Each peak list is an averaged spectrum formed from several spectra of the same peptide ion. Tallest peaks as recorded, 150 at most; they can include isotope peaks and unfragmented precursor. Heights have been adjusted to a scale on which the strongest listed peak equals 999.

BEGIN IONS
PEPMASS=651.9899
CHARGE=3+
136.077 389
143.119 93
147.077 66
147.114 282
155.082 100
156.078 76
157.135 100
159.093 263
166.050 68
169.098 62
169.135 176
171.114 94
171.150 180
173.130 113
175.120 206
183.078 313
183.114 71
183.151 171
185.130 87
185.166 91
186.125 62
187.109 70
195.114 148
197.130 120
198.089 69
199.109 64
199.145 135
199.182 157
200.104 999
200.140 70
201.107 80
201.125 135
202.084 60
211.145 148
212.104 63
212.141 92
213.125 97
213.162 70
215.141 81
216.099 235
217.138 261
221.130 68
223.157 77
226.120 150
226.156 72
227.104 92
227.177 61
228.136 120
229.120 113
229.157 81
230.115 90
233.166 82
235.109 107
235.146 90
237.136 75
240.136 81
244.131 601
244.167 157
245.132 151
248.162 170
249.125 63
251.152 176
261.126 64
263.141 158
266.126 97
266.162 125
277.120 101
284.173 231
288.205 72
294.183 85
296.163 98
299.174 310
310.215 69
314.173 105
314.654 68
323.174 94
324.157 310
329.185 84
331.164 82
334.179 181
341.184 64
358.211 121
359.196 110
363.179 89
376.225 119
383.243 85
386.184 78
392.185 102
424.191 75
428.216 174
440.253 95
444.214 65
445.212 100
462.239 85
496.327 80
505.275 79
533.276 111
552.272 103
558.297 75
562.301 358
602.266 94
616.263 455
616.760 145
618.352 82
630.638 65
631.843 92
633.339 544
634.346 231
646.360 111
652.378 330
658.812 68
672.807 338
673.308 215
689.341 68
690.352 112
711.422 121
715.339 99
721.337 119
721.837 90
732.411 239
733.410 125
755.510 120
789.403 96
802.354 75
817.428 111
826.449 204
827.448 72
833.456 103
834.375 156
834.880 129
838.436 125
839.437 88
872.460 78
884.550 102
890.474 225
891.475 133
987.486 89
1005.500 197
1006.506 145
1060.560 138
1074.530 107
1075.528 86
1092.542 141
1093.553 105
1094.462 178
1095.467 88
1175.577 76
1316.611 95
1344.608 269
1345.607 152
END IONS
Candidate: AQVYALN[Deamidated]TSDGTVAWQTK, secure, 99%
PTMs: deamidation on N7
Formula: C86H132N22O30
Calculated mass: 1952.9480 Da
Explained intensity: 33%
Bonds covered: 15 of 17
Organism: Escherichia coli
Stretches of unproven order: A1-Q2, N7-T8
Fragment matches: y1 = 147.11; y2 = 248.16; y3 = 376.23; y4 = 562.30; y5 = 633.34; y6 = 732.41; y7 = 833.46; y8 = 890.47; y9 = 1005.50; y10 = 1092.54; b2 = 200.10; b3 = 299.17; b4 = 462.24; b5 = 533.28; b6 = 646.36; y3-H2O = 358.21; y3-NH3 = 359.20; y8-H2O = 872.46; y9-H2O = 987.49; y10-H2O = 1074.53; y11-H2O = 1175.58; b2-NH3 = 183.08; b4-NH3 = 445.21; a5 = 505.28; int GTVA = 329.19; int VYA = 334.18; int AWQ = 386.18; imm(Y) = 136.08; imm(W) = 159.09; b2 M+1 = 201.11; y5 M+1 = 634.35; y6 M+1 = 733.41; y8 M+1 = 891.48; y9 M+1 = 1006.51; y10-H2O M+1 = 1075.53; y10 M+1 = 1093.55

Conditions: Sample species: Escherichia coli. Tandem mass spectra were obtained by HCD.